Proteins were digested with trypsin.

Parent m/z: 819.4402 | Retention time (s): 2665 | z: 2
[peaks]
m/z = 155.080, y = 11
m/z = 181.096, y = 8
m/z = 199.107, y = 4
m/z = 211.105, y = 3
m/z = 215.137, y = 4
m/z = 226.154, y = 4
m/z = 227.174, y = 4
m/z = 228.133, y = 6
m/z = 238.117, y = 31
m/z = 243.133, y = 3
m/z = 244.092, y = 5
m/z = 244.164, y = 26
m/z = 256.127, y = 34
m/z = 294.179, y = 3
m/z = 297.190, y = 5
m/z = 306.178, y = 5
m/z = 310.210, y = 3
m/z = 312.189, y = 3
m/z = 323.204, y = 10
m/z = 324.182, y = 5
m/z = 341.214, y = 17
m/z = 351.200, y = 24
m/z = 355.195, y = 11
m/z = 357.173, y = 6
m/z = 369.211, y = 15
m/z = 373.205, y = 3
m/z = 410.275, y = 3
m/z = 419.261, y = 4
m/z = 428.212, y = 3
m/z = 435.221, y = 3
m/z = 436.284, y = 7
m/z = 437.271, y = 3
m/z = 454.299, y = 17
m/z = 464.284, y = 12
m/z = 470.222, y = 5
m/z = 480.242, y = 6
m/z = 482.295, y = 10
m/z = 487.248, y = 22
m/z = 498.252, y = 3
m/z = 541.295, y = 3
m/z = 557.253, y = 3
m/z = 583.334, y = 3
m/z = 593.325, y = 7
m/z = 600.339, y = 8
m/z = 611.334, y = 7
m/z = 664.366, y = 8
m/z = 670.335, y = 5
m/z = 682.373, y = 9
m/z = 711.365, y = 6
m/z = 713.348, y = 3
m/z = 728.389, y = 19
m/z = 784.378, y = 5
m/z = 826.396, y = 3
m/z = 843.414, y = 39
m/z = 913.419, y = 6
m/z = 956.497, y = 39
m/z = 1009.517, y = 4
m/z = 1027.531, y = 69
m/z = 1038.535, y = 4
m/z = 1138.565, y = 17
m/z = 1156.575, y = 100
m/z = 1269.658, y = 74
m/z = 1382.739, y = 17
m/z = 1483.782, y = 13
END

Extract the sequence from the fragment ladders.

Precursor (2+) at m/z 819.4402: neutral mass 1636.866 Da.

Series: y; read from: C-terminus; start: water plus a proton (19.018):
y2 244.164: +225.146 = a gap, perhaps K + P
y3 373.205: +129.041 = E
y4 487.248: +114.043 = N
y6 728.389: +241.141 = a gap, perhaps L/I + Q
y7 843.414: +115.025 = D
y8 956.497: +113.083 = L/I
y9 1027.531: +71.034 = A
y10 1156.575: +129.044 = E
y11 1269.658: +113.083 = L/I
y12 1382.739: +113.081 = L/I
y13 1483.782: +101.043 = T
What is left from the last y ion to MH+: 154.09 = a gap, perhaps G + P

Beginning at a proton (1.007), read the b ions from the N-terminus:
b2 155.080: +154.073 = a gap, perhaps G + P
b3 256.127: +101.047 = T
b4 369.211: +113.084 = L/I
b5 482.295: +113.084 = L/I
b6 611.334: +129.039 = E
b7 682.373: +71.039 = A
b? 1038.535: +356.162 = a gap of unknown composition

The complement of y 728.389 lies 128.04 from b 1038.535: Q
The complement of y 487.248 lies 113.10 from b 1038.535: L/I

Partial sequence: [154.073]TLLEALDQLNE[225.146]. Any L could be I.

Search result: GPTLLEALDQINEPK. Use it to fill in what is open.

GP accounts for the 154.073 gap (calc. 154.074).
PK accounts for the 225.146 gap (calc. 225.148).
Peptide mass: 1636.867 Da (calculated).

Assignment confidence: confident
Matched peaks: y2 244.164; y3 373.205; y4 487.248; y6 728.389; y7 843.414; y8 956.497; y9 1027.531; y10 1156.575; y11 1269.658; y12 1382.739; y13 1483.782; b2 155.080; b3 256.127; b4 369.211; b5 482.295; b6 611.334; b7 682.373; b10 1038.535; y2-H2O 226.154; y3-H2O 355.195; y4-NH3 470.222; y6-NH3 711.365; y7-NH3 826.396; y9-H2O 1009.517; y10-H2O 1138.565; b3-H2O 238.117; b4-H2O 351.200; b5-H2O 464.284; b6-H2O 593.325; b7-H2O 664.366; a3 228.133; a4 341.214; a5 454.299; int. PT-H2O 181.096; int. PT 199.107; int. TL 215.137; int. LL 227.174; int. LE 243.133; int. DQ 244.092; int. PTL-H2O 294.179; int. PTL 312.189; int. LDQ 357.173; int. ALDQ 428.212